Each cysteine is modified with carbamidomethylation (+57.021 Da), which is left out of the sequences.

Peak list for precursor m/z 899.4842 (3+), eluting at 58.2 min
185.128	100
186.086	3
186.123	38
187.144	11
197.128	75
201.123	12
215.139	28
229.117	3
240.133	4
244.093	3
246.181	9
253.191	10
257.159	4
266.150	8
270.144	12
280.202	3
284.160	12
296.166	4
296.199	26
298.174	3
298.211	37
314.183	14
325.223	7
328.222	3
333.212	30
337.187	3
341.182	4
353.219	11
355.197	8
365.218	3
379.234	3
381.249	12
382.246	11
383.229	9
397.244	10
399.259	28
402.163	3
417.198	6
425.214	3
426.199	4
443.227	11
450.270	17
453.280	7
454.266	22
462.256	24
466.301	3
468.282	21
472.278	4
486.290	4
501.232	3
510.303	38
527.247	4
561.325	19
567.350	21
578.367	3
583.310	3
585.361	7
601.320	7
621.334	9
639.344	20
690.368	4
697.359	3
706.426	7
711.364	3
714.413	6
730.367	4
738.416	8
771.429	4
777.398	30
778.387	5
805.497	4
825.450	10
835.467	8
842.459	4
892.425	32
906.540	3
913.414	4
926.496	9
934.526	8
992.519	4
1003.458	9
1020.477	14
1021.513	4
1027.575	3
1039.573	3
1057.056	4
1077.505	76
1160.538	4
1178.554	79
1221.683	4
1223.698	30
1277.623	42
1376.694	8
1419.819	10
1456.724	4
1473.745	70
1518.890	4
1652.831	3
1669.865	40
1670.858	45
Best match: AIITSVQ[+0.9840]GAGKPVPVVTGQDSEVESVK
Reliability: 0.95
PTMs: deamidation on Q7
Molecular formula: C117H198N30O42
Error: +1.0 ppm
Intensity explained: 76%
Observed mass: 2695.431 Da
Residues the ladder does not order: A1-I2, Q7-G8, G10-K11, P12-V13, V26-K27
Assignments: 246.181 y2 | 333.212 y3 | 462.256 y4 | 561.325 y5 | 690.368 y6 | 777.398 y7 | 892.425 y8 | 1020.477 y9 | 1077.505 y10 | 1178.554 y11 | 1277.623 y12 | 1376.694 y13 | 1473.745 y14 | 1669.865 y16 | 185.128 b2 | 298.211 b3 | 399.259 b4 | 486.290 b5 | 585.361 b6 | 771.429 b8 | 842.459 b9 | 1027.575 b11 | 1223.698 b13 | 1419.819 b15 | 1518.890 b16 | 1003.458 y9-NH3 | 1160.538 y11-H2O | 1456.724 y14-NH3 | 778.387 y15-NH3 2+ | 1652.831 y16-NH3 | 280.202 b3-H2O | 381.249 b4-H2O | 468.282 b5-H2O | 567.350 b6-H2O | 186.086 int GQ | 186.123 int GK | 187.144 int IT-CO | 197.128 int PV | 201.123 int VT | 215.139 int IT | 229.117 int VQ[+0.9840] | 244.093 int QD | 257.159 int AGK | 314.183 int GAGK | 325.223 int KPV | 328.222 int IIT | 382.246 int GKPV | 397.244 int PVVT | 402.163 int TGQD | 417.198 int TSVQ[+0.9840] | 454.266 int PVVTG | 1670.858 y16 M+1

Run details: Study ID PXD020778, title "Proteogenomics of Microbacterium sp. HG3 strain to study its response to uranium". Sample organism: Microbacterium sp. Experimental condition: strain: HG3. For digestion, trypsin was used. Note that the instrument was Q Exactive HF.